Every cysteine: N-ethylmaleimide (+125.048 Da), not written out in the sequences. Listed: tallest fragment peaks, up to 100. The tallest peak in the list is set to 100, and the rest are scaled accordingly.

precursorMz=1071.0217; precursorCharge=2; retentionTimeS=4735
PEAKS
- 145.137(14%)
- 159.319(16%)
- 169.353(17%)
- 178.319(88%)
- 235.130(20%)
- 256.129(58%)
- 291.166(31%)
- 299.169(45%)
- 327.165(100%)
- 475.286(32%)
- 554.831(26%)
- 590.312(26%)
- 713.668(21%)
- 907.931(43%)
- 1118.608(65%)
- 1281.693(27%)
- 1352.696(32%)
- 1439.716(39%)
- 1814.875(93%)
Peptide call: PSAAPDYSAYTQSVIDAIGSK (probable)
PTMs: none | Monoisotopic mass: 2140.0324 Da | Mass error: -1.7 ppm | Bond coverage: 8 of 20 | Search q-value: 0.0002 | From protein: BY PROTMAP: gi|472583494|gb|EMS21127.1| catechol 1,2-dioxygenase [Rhodosporidium toruloides NP11] gi|647396857|emb|CDR39482.1| RHTO0S04e05622g1_1 [Rhodosporidium toruloides] (FGENESH: predicted gene_1.236, A0A0K3C7F1) | Position in protein: 2-22 | Organism: Rhodotorula toruloides | Residues the ladder does not order: P1-A3, P5-Y7, A9-Y10, T11-I15, A17-I18, G19-K21
Interpreted peaks: b3 256.129, y3 291.166, a4 299.169, b4 327.165, y5 475.286, y6 590.312, y17++ 907.931, y11 1118.608, y13 1352.696, y14 1439.716, y17 1814.875

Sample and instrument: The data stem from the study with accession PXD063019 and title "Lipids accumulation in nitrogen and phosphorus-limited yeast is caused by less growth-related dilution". Organisms in this study: Yarrowia lipolytica and Rhodotorula toruloides. Proteins were subjected to digestion with trypsin. The technique used to fragment the peptides was HCD.